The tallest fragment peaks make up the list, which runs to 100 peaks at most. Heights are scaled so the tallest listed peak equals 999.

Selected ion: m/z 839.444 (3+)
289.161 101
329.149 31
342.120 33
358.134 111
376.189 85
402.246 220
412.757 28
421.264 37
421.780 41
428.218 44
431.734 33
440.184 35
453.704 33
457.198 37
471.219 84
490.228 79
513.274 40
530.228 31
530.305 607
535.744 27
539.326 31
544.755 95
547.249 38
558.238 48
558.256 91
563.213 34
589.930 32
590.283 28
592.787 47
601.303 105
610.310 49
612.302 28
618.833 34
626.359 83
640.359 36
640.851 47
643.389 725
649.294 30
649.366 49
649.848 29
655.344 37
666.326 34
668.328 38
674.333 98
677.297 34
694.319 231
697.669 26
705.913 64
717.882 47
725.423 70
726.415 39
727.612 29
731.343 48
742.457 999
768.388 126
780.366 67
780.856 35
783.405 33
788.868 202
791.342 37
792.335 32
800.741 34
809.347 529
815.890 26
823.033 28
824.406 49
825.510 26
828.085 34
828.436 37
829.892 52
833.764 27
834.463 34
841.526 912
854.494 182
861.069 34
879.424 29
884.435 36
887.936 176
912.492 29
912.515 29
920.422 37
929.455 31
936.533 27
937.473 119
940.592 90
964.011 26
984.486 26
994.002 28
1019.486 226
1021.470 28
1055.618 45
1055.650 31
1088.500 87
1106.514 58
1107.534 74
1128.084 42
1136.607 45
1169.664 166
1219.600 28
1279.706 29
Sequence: VFENGFDPLSLQNDVVVLQLNR [0.99]
Backbone bonds with an ion: 17 of 21 | Source protein: Elastase, neutrophil expressed (ELANE, G3MWP1) | Position in protein: 104-125
Peak identities:
  289.16 y2
  329.15 internal NDV
  358.13 internal QND
  376.19 b3
  402.25 y3
  412.76 y7-NH3++
  421.26 y7++
  428.22 internal NDVV
  471.22 internal LQND
  490.23 b4
  513.27 y4-NH3
  530.23 b5-NH3
  530.31 y4
  547.25 b5
  626.36 y5-NH3
  640.36 y11-H2O++
  640.85 y11-NH3++
  643.39 y5
  649.37 y11++
  666.33 a6
  677.30 b6-NH3
  694.32 b6
  705.91 y12++
  742.46 y6
  791.34 b7-H2O
  809.35 b7
  833.76 precursor-NH3+++
  841.53 y7
  854.49 y15++
  940.59 y8
  1019.49 b9
  1055.62 y9
  1088.50 b10-H2O
  1106.51 b10
  1169.66 y10
  1219.60 b11
  1279.71 y11-H2O

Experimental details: Taxonomy: Bos taurus. The study examines the gut microbiome of a herd of rewilded cattle foraging on forest plants, grasses and seaweeds, using metagenomics, metaproteomics and plant DNA sequencing. Faecal samples from one collection period were analysed by metaproteomics to see which forages are digested and how microbial functions look. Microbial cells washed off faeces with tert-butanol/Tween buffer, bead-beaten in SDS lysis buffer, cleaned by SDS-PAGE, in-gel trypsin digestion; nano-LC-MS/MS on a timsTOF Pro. Proteins were digested with trypsin. Which instrument? timsTOF Pro.